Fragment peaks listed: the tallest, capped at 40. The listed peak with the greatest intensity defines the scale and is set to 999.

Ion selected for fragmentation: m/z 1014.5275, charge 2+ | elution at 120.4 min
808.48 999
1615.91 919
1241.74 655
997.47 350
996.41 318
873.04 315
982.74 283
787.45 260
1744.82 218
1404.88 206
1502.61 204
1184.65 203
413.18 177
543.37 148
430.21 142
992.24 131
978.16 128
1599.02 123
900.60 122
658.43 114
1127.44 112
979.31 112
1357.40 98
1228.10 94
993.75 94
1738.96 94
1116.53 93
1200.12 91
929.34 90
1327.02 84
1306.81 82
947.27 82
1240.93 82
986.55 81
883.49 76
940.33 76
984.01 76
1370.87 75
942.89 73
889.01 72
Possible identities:
1. (cam)-LLEPNYGGINLEDISAPR | probable
Formula: C89H142N24O30 | Calculated mass: 2027.0324 Da | Precursor mass error: +4.0 ppm | Explained intensity: 66% | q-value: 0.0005 | Species: Staphylococcus aureus
What each peak is: 808.48 (y15^2), 1615.91 (y15), 1241.74 (y12), 997.47 (b9-NH3 or y9-NH3), 873.04 (y16^2), 787.45 (y7 or b6), 1744.82 (y16), 1404.88 (y13), 1184.65 (y11), 413.18 (b3 or y4-NH3), 543.37 (y5), 430.21 (y4), 900.60 (y8), 658.43 (y6), 1738.96 (b16-H2O), 986.55 (a9), 1370.87 (b12)

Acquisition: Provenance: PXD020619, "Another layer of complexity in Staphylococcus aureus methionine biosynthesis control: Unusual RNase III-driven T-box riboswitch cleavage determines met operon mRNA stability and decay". The sample under study is from Staphylococcus aureus subsp. aureus str. Newman. Sample details: strain: Newman; material: cells; medium: chemically defined medium without methionine; treatment: methionine addition after methionine deprivation; dose: 10 mM methionine; time: 60 min after methionine addition; method: Orbitrap Elite, label-free. Peptides were generated by digestion with trypsin. Note that fragmentation was by CID. MS2 resolution: low (0.5 m/z tolerance).